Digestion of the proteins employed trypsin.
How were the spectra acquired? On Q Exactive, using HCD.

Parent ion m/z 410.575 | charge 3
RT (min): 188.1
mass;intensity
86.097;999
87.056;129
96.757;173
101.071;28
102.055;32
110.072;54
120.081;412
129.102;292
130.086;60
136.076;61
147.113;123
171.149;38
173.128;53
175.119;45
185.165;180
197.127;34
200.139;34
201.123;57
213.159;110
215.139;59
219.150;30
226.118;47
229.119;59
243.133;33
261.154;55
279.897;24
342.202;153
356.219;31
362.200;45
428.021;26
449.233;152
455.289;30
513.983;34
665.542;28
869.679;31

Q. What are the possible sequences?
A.
- VLELVNISTNK, 99%

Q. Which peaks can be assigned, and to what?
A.
y1 147.113
y2 261.154
y3 362.200
y4 449.233
b2 213.159
b3 342.202
b4 455.289
y1-H2O 129.102
y1-NH3 130.086
a2 185.165
int(IS-CO) 173.128
int(IS) 201.123
int(LE-CO) 215.139
int(LE) 243.133
int(LEL) 356.219
immonium L/I 86.097
immonium N 87.056
immonium E 102.055

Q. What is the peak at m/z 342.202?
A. It is b3 at m/z 342.202: the first 3 residues (VLE), charge 1+.

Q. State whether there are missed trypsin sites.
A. No missed cleavages.